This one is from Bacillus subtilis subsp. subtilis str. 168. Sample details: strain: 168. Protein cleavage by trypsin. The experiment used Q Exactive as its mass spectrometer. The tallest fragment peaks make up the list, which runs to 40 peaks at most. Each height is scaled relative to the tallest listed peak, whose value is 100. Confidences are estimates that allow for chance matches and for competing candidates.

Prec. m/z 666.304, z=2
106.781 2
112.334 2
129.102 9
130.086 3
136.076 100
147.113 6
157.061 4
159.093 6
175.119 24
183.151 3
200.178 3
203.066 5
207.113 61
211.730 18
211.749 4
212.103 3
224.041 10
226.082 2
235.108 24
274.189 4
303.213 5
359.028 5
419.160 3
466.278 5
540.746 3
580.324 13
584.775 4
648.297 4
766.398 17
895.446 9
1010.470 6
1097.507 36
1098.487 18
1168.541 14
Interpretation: YASDEWNYKR
Est. probability: 0.99
Modified residues: none
Monoisotopic mass: 1330.5942 Da
Explained intensity: 77%
Protein match: Octanoyltransferase LipM (lipM, P54511)
Residues the ladder does not order: none
Assignments: 175.119 [y1]; 303.213 [y2]; 466.278 [y3]; 580.324 [y4]; 766.398 [y5]; 895.446 [y6]; 1010.470 [y7]; 1097.507 [y8]; 1168.541 [y9]; 584.775 [y9 2+]; 235.108 [b2]; 540.746 [y8-NH3 2+]; 419.160 [b4-H2O]; 207.113 [a2]; 203.066 [int. SD]; 136.076 [immonium Y]; 159.093 [immonium W]